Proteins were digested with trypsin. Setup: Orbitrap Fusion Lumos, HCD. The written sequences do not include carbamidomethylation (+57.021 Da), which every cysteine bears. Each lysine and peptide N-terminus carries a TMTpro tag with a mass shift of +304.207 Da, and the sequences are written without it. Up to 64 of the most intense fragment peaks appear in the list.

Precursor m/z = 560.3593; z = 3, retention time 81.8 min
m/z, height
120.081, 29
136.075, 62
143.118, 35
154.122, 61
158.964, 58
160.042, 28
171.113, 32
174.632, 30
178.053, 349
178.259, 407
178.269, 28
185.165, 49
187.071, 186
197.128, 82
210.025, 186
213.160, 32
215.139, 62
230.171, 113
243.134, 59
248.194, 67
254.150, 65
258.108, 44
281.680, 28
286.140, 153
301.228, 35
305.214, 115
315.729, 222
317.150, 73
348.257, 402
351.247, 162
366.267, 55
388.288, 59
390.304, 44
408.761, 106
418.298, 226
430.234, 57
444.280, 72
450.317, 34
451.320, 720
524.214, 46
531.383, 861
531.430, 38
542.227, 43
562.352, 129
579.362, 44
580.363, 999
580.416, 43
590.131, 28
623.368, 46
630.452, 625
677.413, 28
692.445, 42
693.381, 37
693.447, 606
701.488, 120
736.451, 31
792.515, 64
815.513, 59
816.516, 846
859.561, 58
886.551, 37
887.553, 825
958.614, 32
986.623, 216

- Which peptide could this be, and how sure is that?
  LLVADAVIEK
How sure: very strong, 99%

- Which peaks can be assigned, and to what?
  580.36 [y2]; 531.38 [b2]; 816.52 [b5]; 887.55 [b6]; 451.32 [y1]; 630.45 [b3]; 693.45 [y3]; 418.30 [b1]; 986.62 [b7]; 187.07 [AD internal]; 286.14 [VAD internal]; 562.35 [y2-18]; 701.49 [b4]; 305.21 [whole tag]; 792.52 [y4]; 215.14 [IE-28 internal]; 243.13 [IE internal]; 859.56 [a6]; 185.17 [LV-28 internal]; 390.30 [a1]; 258.11 [ADA internal]; 143.12 [VA-28 internal]; 171.11 [VA internal]; 213.16 [LV internal]; 281.68 [y2-18^2+]

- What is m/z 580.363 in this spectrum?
  mz=580.363; ion=y2; description=the last 2 residues (EK), charge 1+

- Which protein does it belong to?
  Tryptophan--tRNA ligase, mitochondrial (Wars2, Q9CYK1), residues 304 to 313.